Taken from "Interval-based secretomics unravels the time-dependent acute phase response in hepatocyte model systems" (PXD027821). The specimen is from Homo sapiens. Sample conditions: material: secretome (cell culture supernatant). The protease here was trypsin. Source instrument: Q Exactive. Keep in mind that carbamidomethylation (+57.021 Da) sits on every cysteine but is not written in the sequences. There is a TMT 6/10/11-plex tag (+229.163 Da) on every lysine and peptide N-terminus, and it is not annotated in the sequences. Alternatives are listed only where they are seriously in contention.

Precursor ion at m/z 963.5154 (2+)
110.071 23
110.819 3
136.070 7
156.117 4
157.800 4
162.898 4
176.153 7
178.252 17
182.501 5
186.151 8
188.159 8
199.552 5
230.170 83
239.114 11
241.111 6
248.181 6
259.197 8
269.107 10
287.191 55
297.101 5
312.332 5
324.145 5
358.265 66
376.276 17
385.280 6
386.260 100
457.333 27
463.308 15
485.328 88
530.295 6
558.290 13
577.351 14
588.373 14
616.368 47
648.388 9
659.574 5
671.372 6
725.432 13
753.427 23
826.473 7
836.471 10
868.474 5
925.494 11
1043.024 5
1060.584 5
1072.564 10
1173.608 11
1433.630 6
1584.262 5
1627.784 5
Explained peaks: 376.28 = y1, 463.31 = y2, 577.35 = y3, 648.39 = y4, 868.47 = y6, 925.49 = y7, 1072.56 = y8, 1173.61 = y9, 287.19 = b1, 386.26 = b2, 485.33 = b3, 616.37 = b4, 753.43 = b5, 836.47 = b6-H2O, 259.20 = a1, 358.27 = a2, 457.33 = a3, 588.37 = a4, 725.43 = a5, 239.11 = int(HT), 241.11 = int(MH-CO), 269.11 = int(MH), 110.07 = imm H, 230.17 = tag ion
Leading candidate: GVVMHTFGGYANSK, 99%
Elemental formula: C81[13C]8H138N20[15N]2O23S; Matched intensity: 81%; Backbone bonds with an ion: 12 of 13; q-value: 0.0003; Protein: WD repeat-containing protein 82 (WDR82, Q6UXN9); Location: 226-239; Taxon: Homo sapiens; Observed mass: 1925.016 Da; Stretches of unproven order: G9-Y10